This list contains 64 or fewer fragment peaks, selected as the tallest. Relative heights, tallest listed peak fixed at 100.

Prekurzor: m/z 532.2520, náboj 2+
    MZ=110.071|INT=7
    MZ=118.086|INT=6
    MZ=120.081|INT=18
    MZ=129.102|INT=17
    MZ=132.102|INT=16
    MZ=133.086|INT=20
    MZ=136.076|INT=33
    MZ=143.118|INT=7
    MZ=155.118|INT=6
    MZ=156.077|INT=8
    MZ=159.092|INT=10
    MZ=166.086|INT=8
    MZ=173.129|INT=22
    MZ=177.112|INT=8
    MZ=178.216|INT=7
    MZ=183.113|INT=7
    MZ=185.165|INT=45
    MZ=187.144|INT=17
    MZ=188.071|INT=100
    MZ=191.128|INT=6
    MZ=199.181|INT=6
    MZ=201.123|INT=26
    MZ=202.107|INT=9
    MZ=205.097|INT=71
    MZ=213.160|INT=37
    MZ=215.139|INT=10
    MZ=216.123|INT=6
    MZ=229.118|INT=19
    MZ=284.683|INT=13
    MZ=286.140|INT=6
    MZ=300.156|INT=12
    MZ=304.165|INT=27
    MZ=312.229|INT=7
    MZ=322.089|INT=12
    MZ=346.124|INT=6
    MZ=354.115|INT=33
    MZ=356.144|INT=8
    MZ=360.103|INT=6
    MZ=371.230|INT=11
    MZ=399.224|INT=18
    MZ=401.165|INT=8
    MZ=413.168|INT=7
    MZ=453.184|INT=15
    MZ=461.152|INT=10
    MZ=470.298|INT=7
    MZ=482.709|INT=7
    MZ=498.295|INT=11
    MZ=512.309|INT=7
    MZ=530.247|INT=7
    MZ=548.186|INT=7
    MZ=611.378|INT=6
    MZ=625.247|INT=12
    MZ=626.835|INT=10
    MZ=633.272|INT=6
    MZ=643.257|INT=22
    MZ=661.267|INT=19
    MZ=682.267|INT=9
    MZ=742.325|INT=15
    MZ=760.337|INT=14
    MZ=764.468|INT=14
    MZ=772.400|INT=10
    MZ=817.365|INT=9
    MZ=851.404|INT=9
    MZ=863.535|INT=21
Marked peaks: 159.09 [immonium W], 205.10 [y1], 304.17 [y2], 312.23 [int LVV], 346.12 [b3], 360.10 [int EDD], 461.15 [b4], 548.19 [b5], 633.27 [a6], 643.26 [b6-H2O], 661.27 [b6], 742.33 [b7-H2O], 760.34 [b7]
First choice: TEDDSLVVW
Match confidence: 0.99
Could also be: none
Chemical formula: C47H70N10O18
Theoretical neutral mass: 1062.4870 Da
Precursor error: +2.3 ppm
Bonds covered: 6 of 8
Taxon: Homo sapiens
Precursor neutral mass: 1062.489 Da
Residues whose order the peaks leave open: T1-D3

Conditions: The biological material was derived from Homo sapiens. Conditions of this sample: extract: HLA-I bound peptides (immunoprecipitation). No digest: the peptides were measured without adding a protease. Mass spectrometer Orbitrap Fusion Lumos, fragmentation HCD.